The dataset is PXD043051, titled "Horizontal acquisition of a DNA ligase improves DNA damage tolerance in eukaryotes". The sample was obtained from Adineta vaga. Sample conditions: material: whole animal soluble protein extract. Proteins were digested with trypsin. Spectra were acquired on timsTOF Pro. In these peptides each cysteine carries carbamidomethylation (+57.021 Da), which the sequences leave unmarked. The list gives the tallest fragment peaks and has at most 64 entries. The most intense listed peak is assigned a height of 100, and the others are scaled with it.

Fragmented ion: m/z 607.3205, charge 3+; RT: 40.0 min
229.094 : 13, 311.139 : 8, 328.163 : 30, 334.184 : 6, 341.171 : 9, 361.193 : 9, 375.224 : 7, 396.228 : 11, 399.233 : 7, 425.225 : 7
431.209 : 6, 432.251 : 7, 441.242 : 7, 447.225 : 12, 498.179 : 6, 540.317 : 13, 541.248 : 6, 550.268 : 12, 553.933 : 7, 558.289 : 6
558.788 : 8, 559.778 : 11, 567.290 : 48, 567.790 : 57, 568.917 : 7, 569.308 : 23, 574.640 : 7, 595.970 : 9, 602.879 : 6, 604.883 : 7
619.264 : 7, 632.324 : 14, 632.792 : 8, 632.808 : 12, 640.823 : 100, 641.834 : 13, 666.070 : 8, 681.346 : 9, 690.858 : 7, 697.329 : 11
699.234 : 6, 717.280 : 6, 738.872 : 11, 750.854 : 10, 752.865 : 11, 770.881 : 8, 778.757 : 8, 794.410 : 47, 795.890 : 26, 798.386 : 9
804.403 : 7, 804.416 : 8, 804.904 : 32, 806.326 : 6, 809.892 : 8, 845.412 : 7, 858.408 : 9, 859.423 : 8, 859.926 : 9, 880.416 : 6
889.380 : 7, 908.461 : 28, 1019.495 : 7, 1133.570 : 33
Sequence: LVNNVFPQNPQHGLDK
Match probability: 99%
PTMs: none
Chemical formula: C81H126N24O24
Theoretical neutral mass: 1818.9377 Da
Mass error: +1.1 ppm
Explained intensity: 56%
Observed mass: 1818.940 Da
Order not fixed by the main ion series: L1-V2, P7-Q8, P10-Q11, L14-K16
Peak annotations: 229.094: int NN | 328.163: int VNN | 375.224: y3 | 432.251: y4 | 441.242: b4 | 540.317: b5 | 558.289: y10-18^2 | 558.788: y10-18^2 13C | 567.290: y10^2 | 567.790: y10^2 13C | 569.308: y5 | 640.823: y11^2 | 681.346: y12-18^2 | 738.872: y13-17^2 | 794.410: y7 | 795.890: y14-17^2 | 804.403: y14^2 | 845.412: y15-17^2 | 908.461: y8 | 1019.495: y9-17 | 1133.570: y10